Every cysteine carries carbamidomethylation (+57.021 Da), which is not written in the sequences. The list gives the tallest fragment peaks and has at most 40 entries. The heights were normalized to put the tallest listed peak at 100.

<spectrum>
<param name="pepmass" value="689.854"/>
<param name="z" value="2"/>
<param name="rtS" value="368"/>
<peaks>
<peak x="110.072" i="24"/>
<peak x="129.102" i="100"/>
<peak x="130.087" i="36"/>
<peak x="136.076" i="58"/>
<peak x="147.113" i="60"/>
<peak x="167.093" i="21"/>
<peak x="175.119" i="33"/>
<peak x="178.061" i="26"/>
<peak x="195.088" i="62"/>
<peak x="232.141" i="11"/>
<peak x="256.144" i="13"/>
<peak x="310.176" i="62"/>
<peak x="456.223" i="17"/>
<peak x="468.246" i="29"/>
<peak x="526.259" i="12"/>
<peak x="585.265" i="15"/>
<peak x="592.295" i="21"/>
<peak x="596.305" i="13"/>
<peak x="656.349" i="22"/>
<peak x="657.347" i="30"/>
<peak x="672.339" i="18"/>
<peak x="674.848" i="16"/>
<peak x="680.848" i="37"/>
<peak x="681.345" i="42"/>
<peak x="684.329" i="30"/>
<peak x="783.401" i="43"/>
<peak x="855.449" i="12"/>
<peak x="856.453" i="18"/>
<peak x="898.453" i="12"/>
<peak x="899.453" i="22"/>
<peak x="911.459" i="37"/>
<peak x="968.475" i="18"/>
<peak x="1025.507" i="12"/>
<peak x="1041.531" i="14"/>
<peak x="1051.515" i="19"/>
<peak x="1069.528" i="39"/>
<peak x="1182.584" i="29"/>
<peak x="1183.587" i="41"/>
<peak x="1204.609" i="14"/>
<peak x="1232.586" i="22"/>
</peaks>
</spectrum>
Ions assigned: 147.113 = y1 +K; 310.176 = y2 +Y; 468.246 = y4 +GT; 596.305 = y5 +Q; 456.223 = b4; 585.265 = b5 +E; 684.329 = b6 +V; 783.401 = b7 +V; 911.459 = b8 +Q; 968.475 = b9 +G; 1069.528 = b10 +T; 1232.586 = b11 +Y; 129.102 = y1-H2O; 130.087 = y1-NH3; 1051.515 = b10-H2O; 526.259 = b10-H2O++; 1041.531 = a10; 680.848 = prec-H2O++; 681.345 = prec-NH3++; 136.076 = imm. Y
Matches:
1. SPRDEVVQGTYK 99%
Mods: none
Formula: C59H95N17O21
Intensity explained: 61%
Bonds covered: 8 of 11
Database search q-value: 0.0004
Protein: Sucrose-phosphate synthase (LOC100828234, I1IMD8)
Position in protein: 396-407
Order not fixed by the main ion series: S1-D4

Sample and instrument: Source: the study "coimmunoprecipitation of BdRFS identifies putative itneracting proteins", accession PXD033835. Sampled organism(s): Brachypodium distachyon. Recorded for this sample: material: leaf; health: healthy; extract: co-immunoprecipitation eluate, in-gel trypsin digest. Protease for the digest: trypsin. Note that the data were acquired on Q Exactive HF with HCD fragmentation.